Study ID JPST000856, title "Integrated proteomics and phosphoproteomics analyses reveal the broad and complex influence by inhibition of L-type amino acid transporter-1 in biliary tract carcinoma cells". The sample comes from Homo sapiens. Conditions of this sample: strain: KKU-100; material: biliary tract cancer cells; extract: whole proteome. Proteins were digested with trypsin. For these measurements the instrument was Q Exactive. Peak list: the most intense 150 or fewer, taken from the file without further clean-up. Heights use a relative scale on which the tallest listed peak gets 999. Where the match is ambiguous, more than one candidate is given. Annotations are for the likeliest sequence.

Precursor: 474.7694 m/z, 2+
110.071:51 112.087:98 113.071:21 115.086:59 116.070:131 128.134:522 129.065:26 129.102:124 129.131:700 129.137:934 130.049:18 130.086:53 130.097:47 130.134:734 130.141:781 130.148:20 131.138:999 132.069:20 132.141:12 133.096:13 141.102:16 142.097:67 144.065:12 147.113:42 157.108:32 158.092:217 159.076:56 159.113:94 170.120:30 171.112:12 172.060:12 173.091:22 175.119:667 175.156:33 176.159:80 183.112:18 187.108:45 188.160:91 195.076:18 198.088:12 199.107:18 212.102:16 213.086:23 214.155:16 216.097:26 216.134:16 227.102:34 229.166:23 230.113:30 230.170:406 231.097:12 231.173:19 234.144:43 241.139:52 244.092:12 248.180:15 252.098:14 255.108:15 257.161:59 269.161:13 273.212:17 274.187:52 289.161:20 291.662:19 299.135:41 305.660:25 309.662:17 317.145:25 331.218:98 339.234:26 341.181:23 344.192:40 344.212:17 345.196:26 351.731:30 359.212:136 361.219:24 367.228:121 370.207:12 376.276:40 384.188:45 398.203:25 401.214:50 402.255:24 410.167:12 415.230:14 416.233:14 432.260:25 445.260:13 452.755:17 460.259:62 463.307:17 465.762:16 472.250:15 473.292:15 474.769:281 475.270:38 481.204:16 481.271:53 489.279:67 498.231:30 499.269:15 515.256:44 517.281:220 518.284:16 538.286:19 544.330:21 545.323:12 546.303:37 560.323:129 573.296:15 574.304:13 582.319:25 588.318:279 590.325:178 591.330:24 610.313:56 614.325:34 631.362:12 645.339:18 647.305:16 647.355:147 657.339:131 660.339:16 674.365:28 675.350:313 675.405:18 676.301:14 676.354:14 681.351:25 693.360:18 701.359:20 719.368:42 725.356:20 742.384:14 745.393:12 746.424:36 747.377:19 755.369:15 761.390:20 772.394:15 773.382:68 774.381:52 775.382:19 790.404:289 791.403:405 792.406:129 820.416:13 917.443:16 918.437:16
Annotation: 131.138 = tag reporter, 129.137 = tag reporter, 130.141 = tag reporter, 130.134 = tag reporter, 129.131 = tag reporter, 175.119 = y1, 128.134 = tag reporter, 230.170 = intact tag, 675.350 = b5, 474.769 = parent^2, 588.318 = b4, 517.281 = b3, 158.092 = y1-17, 590.325 = y6, 647.355 = a5, 359.212 = b1, 657.339 = b5-18, 560.323 = a4, 331.218 = a1, 112.087 = R-17 immonium, 489.279 = y5, 460.259 = b2, 257.161 = y2-17, 274.187 = y2, 344.192 = y3-17, 475.270 = parent^2 iso1, 157.108 = y1-18, 230.113 = TGA internal, 216.097 = GAS internal, 317.145 = TGAS internal, 432.260 = y4, 591.330 = y6 iso1, 361.219 = y3, 130.148 = tag reporter, 231.173 = intact tag iso1, 518.284 = b3 iso1, 465.762 = parent-18^2, 212.102 = TGA-18 internal, 499.269 = b3-18, 573.296 = y6-17, 472.250 = y5-17, 415.230 = y4-17, 676.354 = b5 iso1, 132.141 = tag reporter iso1, 198.088 = GAS-18 internal
Call: (tmt)-ETGASVR
Chance of being right: 0.99
Modified residues: a TMT 6/10/11-plex tag on the N-terminus
Calculated mass: 947.5239 Da
Precursor error: +0.4 ppm
Intensity explained: 69%
Cleavages seen: 6 of 6
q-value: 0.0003
Protein match: Nuclear valosin-containing protein-like (NVL, O15381)
Species: Homo sapiens
Stretches of unproven order: none